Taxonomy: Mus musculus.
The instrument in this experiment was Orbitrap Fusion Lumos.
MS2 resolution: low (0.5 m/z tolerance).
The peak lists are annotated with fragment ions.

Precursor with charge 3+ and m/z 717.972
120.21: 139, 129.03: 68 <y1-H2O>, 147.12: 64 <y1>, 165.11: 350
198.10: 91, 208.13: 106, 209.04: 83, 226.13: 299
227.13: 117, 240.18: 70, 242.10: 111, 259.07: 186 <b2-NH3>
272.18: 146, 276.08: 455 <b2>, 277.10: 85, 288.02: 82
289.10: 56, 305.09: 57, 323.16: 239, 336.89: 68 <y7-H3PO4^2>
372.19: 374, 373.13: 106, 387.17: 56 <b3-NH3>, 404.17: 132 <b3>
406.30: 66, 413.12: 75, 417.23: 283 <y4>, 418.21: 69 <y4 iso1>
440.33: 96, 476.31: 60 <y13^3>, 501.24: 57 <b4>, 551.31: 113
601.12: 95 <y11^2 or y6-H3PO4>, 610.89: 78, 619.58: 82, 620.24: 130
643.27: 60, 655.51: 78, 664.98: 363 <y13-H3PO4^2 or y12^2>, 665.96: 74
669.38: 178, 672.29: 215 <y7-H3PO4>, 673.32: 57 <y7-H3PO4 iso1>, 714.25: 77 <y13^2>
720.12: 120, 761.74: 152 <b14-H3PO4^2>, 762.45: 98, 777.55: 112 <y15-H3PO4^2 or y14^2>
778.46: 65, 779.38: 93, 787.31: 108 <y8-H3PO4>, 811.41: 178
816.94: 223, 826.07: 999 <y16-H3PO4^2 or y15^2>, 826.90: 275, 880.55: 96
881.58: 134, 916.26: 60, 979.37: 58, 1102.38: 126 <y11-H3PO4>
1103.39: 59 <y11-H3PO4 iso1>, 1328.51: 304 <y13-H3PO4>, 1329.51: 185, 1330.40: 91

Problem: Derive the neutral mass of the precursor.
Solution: 2150.894 Da, from (m/z − 1.00728) × 3.

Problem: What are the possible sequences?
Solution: FQQPPQPEGEEDAS[Phospho]DGGRK
ID confidence: 99%

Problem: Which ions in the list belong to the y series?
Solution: y1, y4 and y13.

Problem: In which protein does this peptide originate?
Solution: RNA cytosine C(5)-methyltransferase NSUN2 (Nsun2, Q1HFZ0), residues 10 to 28.